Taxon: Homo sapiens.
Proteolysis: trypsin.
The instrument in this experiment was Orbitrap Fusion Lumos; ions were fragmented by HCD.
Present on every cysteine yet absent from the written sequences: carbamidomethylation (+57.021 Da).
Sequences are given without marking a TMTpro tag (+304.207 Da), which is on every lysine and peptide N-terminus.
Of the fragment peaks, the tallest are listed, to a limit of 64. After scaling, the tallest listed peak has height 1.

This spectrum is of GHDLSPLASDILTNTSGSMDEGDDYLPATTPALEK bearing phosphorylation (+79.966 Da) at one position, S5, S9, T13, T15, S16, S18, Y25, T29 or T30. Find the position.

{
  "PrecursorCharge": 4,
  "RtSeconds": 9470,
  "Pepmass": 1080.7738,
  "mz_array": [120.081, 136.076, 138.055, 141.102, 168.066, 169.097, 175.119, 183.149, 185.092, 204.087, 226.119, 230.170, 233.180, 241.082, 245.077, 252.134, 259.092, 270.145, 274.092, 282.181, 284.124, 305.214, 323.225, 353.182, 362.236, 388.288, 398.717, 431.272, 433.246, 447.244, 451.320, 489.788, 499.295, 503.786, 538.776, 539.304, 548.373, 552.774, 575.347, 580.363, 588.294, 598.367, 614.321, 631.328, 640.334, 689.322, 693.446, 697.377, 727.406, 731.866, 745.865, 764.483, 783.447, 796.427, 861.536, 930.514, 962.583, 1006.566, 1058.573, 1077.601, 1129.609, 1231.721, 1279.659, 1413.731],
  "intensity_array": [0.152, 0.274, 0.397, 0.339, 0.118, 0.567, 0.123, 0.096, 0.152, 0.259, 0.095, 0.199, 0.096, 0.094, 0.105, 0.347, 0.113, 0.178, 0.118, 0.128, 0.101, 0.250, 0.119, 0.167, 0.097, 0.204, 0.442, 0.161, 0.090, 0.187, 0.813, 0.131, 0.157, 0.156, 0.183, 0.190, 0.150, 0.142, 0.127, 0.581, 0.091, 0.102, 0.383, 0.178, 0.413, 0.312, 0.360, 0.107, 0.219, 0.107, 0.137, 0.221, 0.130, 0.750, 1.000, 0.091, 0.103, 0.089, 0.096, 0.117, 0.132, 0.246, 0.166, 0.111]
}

Position of the modification: S5. Written out: GHDLS(ph)PLASDILTNTSGSMDEGDDYLPATTPALEK. The fragment evidence, b7++ at 552.774 and b8++ at 588.294, agrees with S5 but not with S9. The evidence from b7++ at 552.774, b10++ at 689.322 and b11++ at 745.865 fits S5 and not T13. Checked against b7++ at 552.774, b10++ at 689.322 and b11++ at 745.865: S5 fits, no fit for T15.

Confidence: very high
Peaks accounted for:
451.320	y1
580.363	y2
693.446	y3
764.483	y4
861.536	y5
431.272	y5++
962.583	y6
1231.721	y9
362.236	b1
499.295	b2
614.321	b3
727.406	b4
552.774	b7++
588.294	b8++
689.322	b10++
745.865	b11++
796.427	b5-H3PO4
398.717	b5-H3PO4++
447.244	b6-H3PO4++
1006.566	b7-H3PO4
503.786	b7-H3PO4++
1077.601	b8-H3PO4
539.304	b8-H3PO4++
1279.659	b10-H3PO4
640.334	b10-H3PO4++
141.102	int(PA-CO)
169.097	int(PA)
245.077	int(DE)
252.134	int(PAT-H2O)
270.145	int(PAT)
282.181	int(PLA)
136.076	immonium Y
305.214	intact tag